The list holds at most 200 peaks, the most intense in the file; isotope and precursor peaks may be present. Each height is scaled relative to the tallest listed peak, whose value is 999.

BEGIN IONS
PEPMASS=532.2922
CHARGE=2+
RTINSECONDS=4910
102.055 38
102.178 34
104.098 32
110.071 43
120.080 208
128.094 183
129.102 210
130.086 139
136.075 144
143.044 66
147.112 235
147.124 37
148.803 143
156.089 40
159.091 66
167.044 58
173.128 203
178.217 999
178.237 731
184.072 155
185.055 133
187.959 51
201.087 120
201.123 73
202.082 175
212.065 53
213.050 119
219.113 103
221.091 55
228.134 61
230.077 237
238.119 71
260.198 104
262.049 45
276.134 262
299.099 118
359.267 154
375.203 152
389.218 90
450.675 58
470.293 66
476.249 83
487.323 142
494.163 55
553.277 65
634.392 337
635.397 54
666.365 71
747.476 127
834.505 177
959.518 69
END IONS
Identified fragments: 147.112 y1+, 260.198 y2+, 359.267 y3+, 487.323 y4+, 634.392 y5+, 747.476 y6+, 834.505 y7+, 230.077 b2+, 129.102 y1-H2O+, 130.086 y1-NH3+, 470.293 y4-NH3+, 212.065 b2-H2O+, 213.050 b2-NH3+, 299.099 b3-H2O+, 202.082 a2+, 375.203 FQV internal, 389.218 LFQ internal, 476.249 SLFQ internal, 120.080 imm(F), 635.397 y5+ isotope
Possible sequences:
1) NDSLFQVIK 99%
Modified residues: none
Elemental formula: C48H78N12O15
Calculated mass: 1062.5710 Da
Matched intensity: 41%
Measured neutral mass: 1062.570 Da

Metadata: This sample is of Arabidopsis thaliana origin. The study asks whether the Arabidopsis histone chaperone ASF1 works with the HIRA (H3.3) or CAF-1 (H3.1) deposition pathway. Immunoprecipitation-mass spectrometry of tagged ASF1A and ASF1B from inflorescences identified interacting proteins, alongside genetic, chromatin and transcriptomic analyses of asf1 mutants. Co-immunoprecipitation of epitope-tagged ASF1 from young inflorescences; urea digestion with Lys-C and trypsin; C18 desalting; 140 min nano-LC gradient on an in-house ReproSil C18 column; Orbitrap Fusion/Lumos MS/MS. Sample conditions: strain: Col-0; method: IP-MS, 140 min gradient, Orbitrap. Cleaved with trypsin. Dissociation method: HCD.